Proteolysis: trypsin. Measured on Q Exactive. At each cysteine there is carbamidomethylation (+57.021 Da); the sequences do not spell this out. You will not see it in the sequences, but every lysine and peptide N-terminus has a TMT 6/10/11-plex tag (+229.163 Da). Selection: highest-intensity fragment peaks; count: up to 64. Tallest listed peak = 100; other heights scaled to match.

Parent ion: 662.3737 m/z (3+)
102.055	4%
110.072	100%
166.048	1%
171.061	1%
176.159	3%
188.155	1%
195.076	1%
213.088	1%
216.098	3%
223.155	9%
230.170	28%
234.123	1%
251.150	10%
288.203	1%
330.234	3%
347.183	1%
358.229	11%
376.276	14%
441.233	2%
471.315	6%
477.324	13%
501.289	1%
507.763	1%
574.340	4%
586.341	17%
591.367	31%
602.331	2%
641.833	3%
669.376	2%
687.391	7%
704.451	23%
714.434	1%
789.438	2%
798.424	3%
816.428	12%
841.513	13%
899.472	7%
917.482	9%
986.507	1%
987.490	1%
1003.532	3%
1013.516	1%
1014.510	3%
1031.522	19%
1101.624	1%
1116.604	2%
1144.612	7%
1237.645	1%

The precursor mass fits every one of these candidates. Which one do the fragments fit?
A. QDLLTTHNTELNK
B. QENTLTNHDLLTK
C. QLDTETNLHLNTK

Choice C, QLDTETNLHLNTK. Matched b and y ions per candidate: 3 for A, 3 for B and 13 for C.

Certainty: 0.99
Fragment ions: {"376.276": "y1", "477.324": "y2", "591.367": "y3", "704.451": "y4", "841.513": "y5", "358.229": "b1", "471.315": "b2", "586.341": "b3", "687.391": "b4", "816.428": "b5", "917.482": "b6", "1031.522": "b7", "1144.612": "b8", "574.340": "y3-NH3", "669.376": "b4-H2O", "798.424": "b5-H2O", "899.472": "b6-H2O", "1013.516": "b7-H2O", "330.234": "a1", "1003.532": "a7", "1116.604": "a8", "216.098": "int. TN", "223.155": "int. LH-CO", "251.150": "int. LH", "102.055": "Imm-E", "110.072": "Imm-H", "230.170": "cleaved tag"}